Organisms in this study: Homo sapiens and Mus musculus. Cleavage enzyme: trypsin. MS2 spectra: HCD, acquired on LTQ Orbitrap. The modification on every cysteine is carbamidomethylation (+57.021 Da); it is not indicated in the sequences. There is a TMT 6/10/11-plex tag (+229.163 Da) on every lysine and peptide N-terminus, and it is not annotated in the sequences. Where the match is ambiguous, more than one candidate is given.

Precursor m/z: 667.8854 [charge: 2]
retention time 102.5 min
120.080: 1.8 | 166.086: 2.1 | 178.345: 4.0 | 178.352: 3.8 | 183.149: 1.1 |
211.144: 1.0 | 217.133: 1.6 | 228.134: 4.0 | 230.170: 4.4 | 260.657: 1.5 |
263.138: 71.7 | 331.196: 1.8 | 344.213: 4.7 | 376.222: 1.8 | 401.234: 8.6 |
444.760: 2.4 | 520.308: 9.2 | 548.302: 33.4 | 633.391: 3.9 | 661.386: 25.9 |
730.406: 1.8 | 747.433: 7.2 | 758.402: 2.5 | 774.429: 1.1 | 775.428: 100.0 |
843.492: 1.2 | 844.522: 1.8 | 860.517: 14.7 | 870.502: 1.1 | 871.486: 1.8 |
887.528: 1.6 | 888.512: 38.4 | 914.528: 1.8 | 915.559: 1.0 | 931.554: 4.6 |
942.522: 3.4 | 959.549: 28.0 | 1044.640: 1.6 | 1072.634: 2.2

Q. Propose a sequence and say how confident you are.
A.
  NGFLNLALPF, 0.99

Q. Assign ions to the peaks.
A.
| m/z | ion |
|---|---|
| 775.43 | b5 |
| 263.14 | y2 |
| 888.51 | b6 |
| 548.30 | b3 |
| 959.55 | b7 |
| 661.39 | b4 |
| 860.52 | a6 |
| 520.31 | a3 |
| 401.23 | b2 |
| 747.43 | a5 |
| 344.21 | b1 |
| 931.55 | a7 |
| 230.17 | intact tag |
| 228.13 | LN internal |
| 633.39 | a4 |
| 942.52 | b7-17 |
| 758.40 | b5-17 |
| 1072.63 | b8 |
| 166.09 | y1 |
| 376.22 | y3 |
| 871.49 | b6-17 |
| 120.08 | immonium F |
| 1044.64 | a8 |
| 870.50 | b6-18 |
| 183.15 | LP-28 internal |
| 211.14 | LP internal |

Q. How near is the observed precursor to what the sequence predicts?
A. We calculate m/z 667.8871, so the error is -2.6 ppm.

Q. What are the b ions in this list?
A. b1, b2, b3, b4, b5, b6, b7 and b8.